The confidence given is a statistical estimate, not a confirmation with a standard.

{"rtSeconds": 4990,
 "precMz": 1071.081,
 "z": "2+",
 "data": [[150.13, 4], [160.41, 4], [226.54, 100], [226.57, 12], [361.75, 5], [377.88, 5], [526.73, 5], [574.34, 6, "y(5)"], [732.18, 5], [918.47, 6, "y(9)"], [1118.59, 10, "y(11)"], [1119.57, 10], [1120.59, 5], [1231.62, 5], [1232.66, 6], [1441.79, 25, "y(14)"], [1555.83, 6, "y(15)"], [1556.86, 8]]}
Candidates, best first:
1. ASLSVQNPLLTVTGADASQLR: 0.90
Mods: none
Chemical formula: C91H157N27O32
Calculated monoisotopic mass: 2140.1488 Da
Intensity explained: 23%
Bond coverage: 5 of 20
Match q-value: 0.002
Protein: Ribophorin II (FOMPIDRAFT_1030401, S8FGL5)
Peptide ends: one end was not made by the enzyme
Residues whose order the peaks leave open: A1-Q6, P8-L10, T11-V12, T13-D16, A17-R21

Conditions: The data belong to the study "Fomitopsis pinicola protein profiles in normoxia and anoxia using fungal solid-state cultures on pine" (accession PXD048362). In terms of species, the sample is from Fomitopsis pinicola. Protease used: trypsin. Which instrument? Orbitrap Exploris 480.